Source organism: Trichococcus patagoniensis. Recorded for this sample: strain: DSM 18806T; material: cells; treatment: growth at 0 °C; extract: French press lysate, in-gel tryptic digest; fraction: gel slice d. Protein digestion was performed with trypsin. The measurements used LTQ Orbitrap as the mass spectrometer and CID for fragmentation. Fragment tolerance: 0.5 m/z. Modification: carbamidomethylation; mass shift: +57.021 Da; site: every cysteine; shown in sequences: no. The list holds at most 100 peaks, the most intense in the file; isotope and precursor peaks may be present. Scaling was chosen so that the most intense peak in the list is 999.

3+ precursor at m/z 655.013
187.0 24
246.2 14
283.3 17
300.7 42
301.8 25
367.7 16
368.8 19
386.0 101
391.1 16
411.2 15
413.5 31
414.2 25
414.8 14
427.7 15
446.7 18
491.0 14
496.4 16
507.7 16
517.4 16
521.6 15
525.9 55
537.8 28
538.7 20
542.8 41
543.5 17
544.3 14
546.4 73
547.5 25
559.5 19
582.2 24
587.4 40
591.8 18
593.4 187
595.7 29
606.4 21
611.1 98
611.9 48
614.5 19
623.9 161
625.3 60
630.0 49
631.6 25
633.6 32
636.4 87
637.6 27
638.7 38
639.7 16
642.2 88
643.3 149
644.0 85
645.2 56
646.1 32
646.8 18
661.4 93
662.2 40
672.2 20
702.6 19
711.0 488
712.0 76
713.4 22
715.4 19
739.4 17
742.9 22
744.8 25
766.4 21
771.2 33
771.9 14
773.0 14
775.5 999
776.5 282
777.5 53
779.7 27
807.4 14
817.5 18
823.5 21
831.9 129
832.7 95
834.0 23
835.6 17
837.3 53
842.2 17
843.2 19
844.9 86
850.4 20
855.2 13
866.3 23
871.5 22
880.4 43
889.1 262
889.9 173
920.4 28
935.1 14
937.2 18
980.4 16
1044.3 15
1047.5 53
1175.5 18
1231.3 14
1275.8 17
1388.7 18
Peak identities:
y9++ 546.4
y11++ 661.4
y12++ 711.0
y13++ 775.5
y14++ 831.9
y15++ 889.1
y15+++ 593.4
y16+++ 636.4
b2+ 187.0
b4+ 414.2
b6+ 642.2
b15++ 844.9
b6-NH3+ 625.3
y10++ or b11-H2O++ 611.1
Candidates: {"GENIEVTEPIRSYAEKK": "99%"}
Calculated monoisotopic mass: 1962.0058 Da; Bond coverage: 8 of 16; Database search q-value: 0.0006; Protein: Ribosome hibernation promoting factor (hpf, A0A2T5IMJ6); Protein's organism: Trichococcus patagoniensis; Precursor neutral mass: 1962.017 Da